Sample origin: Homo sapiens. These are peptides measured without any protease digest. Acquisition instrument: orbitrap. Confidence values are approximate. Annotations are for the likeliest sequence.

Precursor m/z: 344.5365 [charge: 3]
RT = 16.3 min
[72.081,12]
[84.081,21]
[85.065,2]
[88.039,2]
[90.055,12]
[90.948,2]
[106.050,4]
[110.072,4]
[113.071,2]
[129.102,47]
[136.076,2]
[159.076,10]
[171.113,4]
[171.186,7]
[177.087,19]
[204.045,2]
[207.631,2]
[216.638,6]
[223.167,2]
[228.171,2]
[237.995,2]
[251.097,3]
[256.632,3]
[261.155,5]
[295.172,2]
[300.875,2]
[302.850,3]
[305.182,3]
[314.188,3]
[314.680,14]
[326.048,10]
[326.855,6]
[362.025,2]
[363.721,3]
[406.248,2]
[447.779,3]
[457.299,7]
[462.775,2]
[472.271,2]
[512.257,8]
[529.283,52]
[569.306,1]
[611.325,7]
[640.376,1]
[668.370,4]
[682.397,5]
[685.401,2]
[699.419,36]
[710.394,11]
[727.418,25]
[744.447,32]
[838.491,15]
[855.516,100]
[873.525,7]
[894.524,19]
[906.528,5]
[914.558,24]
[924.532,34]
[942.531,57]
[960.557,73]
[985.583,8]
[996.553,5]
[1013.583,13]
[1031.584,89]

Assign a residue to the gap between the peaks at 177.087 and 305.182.
Gap of 128.095 observed, consistent with residue mass 128.095 for lysine (K).

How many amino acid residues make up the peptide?
A total of 9 residues.

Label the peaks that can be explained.
90.055 (y1), 177.087 (y2), 305.182 (y3), 207.631 (b3 2+), 529.283 (b4), 314.680 (b5 2+), 727.418 (b6), 855.516 (b7), 159.076 (y2-H2O), 512.257 (b4-NH3), 256.632 (b4-NH3 2+), 611.325 (b5-NH3), 710.394 (b6-NH3), 838.491 (b7-NH3), 924.532 (b8-H2O), 462.775 (b8-H2O 2+), 228.171 (internal VK), 72.081 (immonium V), 84.081 (immonium K-NH3), 88.039 (immonium D)

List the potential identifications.
RTRDVVKSA - 0.99

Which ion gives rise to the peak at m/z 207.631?
Peak at m/z 207.631, assigned b3 2+: the first 3 residues (RTR), charge 2+.